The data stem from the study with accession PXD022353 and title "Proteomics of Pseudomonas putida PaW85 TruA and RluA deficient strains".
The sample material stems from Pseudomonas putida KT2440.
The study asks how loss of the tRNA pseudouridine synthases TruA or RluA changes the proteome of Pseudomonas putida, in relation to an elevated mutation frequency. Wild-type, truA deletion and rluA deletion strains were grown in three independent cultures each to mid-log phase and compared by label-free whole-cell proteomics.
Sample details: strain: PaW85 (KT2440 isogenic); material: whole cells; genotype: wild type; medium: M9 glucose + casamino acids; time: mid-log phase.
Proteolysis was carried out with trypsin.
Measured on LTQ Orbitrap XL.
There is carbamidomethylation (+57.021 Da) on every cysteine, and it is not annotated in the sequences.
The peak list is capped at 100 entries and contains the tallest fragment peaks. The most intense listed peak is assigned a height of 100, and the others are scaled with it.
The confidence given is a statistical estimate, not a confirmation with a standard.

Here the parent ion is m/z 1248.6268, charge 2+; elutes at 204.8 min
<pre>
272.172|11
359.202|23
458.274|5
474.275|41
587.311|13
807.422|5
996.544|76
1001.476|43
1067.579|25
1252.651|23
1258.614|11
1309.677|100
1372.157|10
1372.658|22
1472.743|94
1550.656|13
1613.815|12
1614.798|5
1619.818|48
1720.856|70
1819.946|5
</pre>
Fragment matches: 272.172 y2 | 359.202 y3 | 458.274 y4 | 587.311 y5 | 996.544 y9 | 1067.579 y10 | 1252.651 y12 | 1309.677 y13 | 1472.743 y14 | 1619.818 y15 | 1720.856 y16 | 1819.946 y17
Proposed sequence: GLTFEEVTFYGGQAPQALEVSPR
Confidence: 99%
Modifications: none
Molecular formula: C113H170N28O36
Calculated monoisotopic mass: 2495.2333 Da
Error: +2.3 ppm
Intensity explained: 75%
Bonds covered: 12 of 22
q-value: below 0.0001
From protein: Glutathione S-transferase (PP_0183, Q88RE7)
Organism: Pseudomonas putida